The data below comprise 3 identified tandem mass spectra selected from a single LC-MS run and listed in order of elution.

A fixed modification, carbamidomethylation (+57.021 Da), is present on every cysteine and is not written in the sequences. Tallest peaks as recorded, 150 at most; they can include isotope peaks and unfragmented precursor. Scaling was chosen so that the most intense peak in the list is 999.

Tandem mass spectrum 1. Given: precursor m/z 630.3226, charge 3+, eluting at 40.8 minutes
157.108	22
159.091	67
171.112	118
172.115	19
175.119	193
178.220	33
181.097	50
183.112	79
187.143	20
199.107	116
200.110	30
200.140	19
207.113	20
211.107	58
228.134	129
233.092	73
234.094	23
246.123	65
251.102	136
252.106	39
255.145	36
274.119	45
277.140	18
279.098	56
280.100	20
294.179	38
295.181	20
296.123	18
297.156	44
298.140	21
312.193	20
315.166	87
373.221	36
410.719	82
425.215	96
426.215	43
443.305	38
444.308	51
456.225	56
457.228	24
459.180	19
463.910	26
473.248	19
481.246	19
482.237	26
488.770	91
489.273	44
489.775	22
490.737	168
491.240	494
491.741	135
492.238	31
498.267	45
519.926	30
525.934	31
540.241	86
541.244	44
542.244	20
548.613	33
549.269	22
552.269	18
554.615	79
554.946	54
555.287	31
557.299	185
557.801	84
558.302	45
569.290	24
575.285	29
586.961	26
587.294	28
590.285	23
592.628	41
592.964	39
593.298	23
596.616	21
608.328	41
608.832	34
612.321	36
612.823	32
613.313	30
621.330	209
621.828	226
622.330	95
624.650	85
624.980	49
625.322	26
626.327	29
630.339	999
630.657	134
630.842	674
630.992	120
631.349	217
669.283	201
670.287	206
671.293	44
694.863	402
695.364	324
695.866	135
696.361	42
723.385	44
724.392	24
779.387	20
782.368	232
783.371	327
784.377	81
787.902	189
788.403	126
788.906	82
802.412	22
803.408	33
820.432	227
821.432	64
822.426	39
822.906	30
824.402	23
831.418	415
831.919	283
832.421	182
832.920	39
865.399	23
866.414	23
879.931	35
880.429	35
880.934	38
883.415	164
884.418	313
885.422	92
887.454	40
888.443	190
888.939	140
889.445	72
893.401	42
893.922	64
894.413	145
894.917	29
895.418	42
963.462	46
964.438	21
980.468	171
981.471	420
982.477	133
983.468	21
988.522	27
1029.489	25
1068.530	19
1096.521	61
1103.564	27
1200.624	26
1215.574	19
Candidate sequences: {"LNSWFQHRPPGAPPER": 0.99}
Elemental formula: C86H125N27O22
Theoretical neutral mass: 1887.9492 Da
Precursor mass error: -1.7 ppm
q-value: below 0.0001
Organism: Homo sapiens
Precursor neutral mass: 1887.946 Da
Assigned peaks:
175.119  y1
498.267  y4
626.327  y6
723.385  y7
820.432  y8
410.719  y8(2+)
488.770  y9(2+)
557.299  y10(2+)
621.330  y11(2+)
694.863  y12(2+)
787.902  y13(2+)
831.418  y14(2+)
554.615  y14(3+)
888.443  y15(2+)
592.628  y15(3+)
228.134  b2
315.166  b3
157.108  y1-18
481.246  y4-17
803.408  y8-17
612.321  y11-18(2+)
779.387  y13-17(2+)
822.906  y14-17(2+)
879.931  y15-17(2+)
211.107  b2-17
297.156  b3-18
298.140  b3-17
575.285  b9-17(2+)
200.140  a2
624.650  parent-17(3+)
549.269  int(PGAPPE)
159.091  imm. W
489.273  y9(2+) isotope
489.775  y9(2+) 2nd isotope
554.946  y14(3+) isotope
557.801  y10(2+) isotope
558.302  y10(2+) 2nd isotope
592.964  y15(3+) isotope
593.298  y15(3+) 2nd isotope
612.823  y11-18(2+) isotope
621.828  y11(2+) isotope
622.330  y11(2+) 2nd isotope
624.980  parent-17(3+) isotope
695.364  y12(2+) isotope
695.866  y12(2+) 2nd isotope
696.361  y12(2+) 3rd isotope
724.392  y7 isotope
788.403  y13(2+) isotope
788.906  y13(2+) 2nd isotope
821.432  y8 isotope
831.919  y14(2+) isotope
832.421  y14(2+) 2nd isotope
832.920  y14(2+) 3rd isotope
880.429  y15-17(2+) isotope
880.934  y15-17(2+) 2nd isotope
888.939  y15(2+) isotope
889.445  y15(2+) 2nd isotope

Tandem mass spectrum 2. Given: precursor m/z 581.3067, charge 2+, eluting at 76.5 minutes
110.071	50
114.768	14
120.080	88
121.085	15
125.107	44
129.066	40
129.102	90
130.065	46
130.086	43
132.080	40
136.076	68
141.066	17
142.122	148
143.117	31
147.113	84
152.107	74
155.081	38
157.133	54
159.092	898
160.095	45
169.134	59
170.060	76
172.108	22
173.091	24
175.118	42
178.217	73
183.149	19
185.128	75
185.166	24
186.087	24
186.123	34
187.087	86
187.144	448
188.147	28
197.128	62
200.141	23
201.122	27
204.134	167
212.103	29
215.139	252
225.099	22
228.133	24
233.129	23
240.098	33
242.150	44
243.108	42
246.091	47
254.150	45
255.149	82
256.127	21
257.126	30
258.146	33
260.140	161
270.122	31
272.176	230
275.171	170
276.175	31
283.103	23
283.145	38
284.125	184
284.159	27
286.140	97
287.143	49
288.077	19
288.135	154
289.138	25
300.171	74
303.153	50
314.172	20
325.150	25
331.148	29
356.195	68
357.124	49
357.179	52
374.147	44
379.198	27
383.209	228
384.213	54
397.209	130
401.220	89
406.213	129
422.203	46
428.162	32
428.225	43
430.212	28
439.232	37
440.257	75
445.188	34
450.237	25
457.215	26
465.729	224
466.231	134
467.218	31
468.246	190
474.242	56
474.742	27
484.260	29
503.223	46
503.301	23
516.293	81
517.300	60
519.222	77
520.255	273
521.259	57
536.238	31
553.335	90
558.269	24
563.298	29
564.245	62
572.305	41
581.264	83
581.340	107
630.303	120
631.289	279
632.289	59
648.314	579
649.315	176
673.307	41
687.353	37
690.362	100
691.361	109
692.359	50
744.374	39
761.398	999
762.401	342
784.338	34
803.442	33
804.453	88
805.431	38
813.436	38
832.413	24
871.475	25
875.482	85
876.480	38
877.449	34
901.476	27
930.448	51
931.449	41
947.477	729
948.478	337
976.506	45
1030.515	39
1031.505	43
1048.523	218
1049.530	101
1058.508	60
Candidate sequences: {"LTWLQNMAGK": 0.99}
Elemental formula: C52H84N14O14S
Theoretical neutral mass: 1160.6012 Da
Precursor mass error: -2.0 ppm
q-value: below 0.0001
Precursor neutral mass: 1160.599 Da
Assigned peaks:
147.113  y1
204.134  y2
275.171  y3
406.213  y4
520.255  y5
648.314  y6
761.398  y7
947.477  y8
474.242  y8(2+)
1048.523  y9
215.139  b2
401.220  b3
129.102  y1-18
130.086  y1-17
186.123  y2-18
258.146  y3-17
503.223  y5-17
631.289  y6-17
744.374  y7-17
930.448  y8-17
465.729  y8-17(2+)
1030.515  y9-18
1031.505  y9-17
197.128  b2-18
383.209  b3-18
187.144  a2
572.305  parent-18(2+)
129.066  int(AG)
242.150  int(LQ)
243.108  int(QN)
246.091  int(NM)
260.140  int(TW-28)
270.122  int(TW-18)
272.176  int(WL-28)
288.135  int(TW)
300.171  int(WL)
356.195  int(LQN)
374.147  int(QNM)
445.188  int(QNMA)
159.092  imm. W
160.095  imm. W isotope
188.147  a2 isotope
276.175  y3 isotope
289.138  int(TW) isotope
384.213  b3-18 isotope
466.231  y8-17(2+) isotope
474.742  y8(2+) isotope
521.259  y5 isotope
632.289  y6-17 isotope
649.315  y6 isotope
762.401  y7 isotope
931.449  y8-17 isotope
948.478  y8 isotope
1049.530  y9 isotope

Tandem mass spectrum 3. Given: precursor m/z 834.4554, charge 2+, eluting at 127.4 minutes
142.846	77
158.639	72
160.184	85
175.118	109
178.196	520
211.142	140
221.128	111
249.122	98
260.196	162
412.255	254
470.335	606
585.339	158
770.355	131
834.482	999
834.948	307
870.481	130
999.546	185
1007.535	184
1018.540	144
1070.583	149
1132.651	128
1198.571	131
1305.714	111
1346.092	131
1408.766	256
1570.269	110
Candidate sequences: {"KMFESFIESVPLLK": 0.90}
Elemental formula: C79H126N16O21S
Theoretical neutral mass: 1666.9004 Da
Precursor mass error: -2.5 ppm
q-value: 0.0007
Organism: Homo sapiens
Precursor neutral mass: 1666.896 Da
Assigned peaks:
260.196  y2
470.335  y4
1132.651  y10
1408.766  y12
770.355  b6
1198.571  b10

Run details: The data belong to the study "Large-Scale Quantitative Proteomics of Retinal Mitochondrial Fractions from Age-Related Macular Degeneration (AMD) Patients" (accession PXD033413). Taxonomy: Homo sapiens. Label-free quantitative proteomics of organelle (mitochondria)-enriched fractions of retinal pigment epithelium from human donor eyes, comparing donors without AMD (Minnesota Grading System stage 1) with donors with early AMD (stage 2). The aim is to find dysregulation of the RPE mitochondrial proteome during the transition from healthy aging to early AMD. Sample conditions: material: retinal pigment epithelium, organelle-enriched fraction; clinical group: early AMD (Minnesota Grading System stage 2). Enzymatic digestion was performed using trypsin. Instrument: Orbitrap Fusion Lumos.